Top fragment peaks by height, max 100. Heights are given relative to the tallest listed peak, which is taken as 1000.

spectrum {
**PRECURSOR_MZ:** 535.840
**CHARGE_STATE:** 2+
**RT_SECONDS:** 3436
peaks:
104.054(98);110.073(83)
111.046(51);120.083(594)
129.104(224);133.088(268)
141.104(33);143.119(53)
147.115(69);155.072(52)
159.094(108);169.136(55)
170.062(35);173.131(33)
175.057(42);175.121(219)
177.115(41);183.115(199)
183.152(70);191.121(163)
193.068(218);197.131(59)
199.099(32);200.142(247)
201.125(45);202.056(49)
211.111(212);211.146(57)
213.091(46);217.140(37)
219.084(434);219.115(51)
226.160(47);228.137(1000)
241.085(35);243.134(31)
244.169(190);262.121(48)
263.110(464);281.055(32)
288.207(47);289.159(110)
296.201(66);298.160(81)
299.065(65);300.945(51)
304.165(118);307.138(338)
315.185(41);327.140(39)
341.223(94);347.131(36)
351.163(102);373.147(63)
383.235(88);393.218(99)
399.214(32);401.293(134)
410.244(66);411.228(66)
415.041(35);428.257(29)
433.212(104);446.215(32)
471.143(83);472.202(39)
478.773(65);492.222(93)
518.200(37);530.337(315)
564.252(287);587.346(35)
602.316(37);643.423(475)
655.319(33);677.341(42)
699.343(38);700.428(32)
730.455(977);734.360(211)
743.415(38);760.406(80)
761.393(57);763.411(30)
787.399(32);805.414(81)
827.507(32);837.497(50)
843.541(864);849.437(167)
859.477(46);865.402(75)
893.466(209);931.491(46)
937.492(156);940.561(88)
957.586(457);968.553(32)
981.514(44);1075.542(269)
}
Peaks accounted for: y1 +R 175.121; y2 +L 288.207; y3 +L 401.293; y4 +E 530.337; y5 +I 643.423; y6 +S 730.455; y7 +L 843.541; y8 +N 957.586; b2 +IN 228.137; b3 +L 341.223; b4 +S 428.257; y8-NH3 940.561; b2-NH3 211.111; b4-H2O 410.244; b4-NH3 411.228; a2 200.142
Best candidate: INLSIELLR
Confidence: almost certain, 99%
Elemental formula: C48H87N13O14
Calculated mass: 1069.6495 Da
Bonds covered: 8 of 8
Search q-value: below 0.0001
Neutral mass: 1069.665 Da
Stretches of unproven order: none
Another precursor seems to contribute: FAWKPLMGIMEER (3+, m/z 536.62): b2 219.115; y2 304.165; y3 433.212; y4 564.252; y5 677.341; y6 734.360; y7 865.402; y9 1075.542

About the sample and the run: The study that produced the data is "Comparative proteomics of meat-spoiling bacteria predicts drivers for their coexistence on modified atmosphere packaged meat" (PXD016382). Recorded for this sample: material: bacterial cells; medium: meat simulation medium; time: exponential growth phase. Digest: trypsin. Note that the data were acquired on Q Exactive HF-X with HCD fragmentation.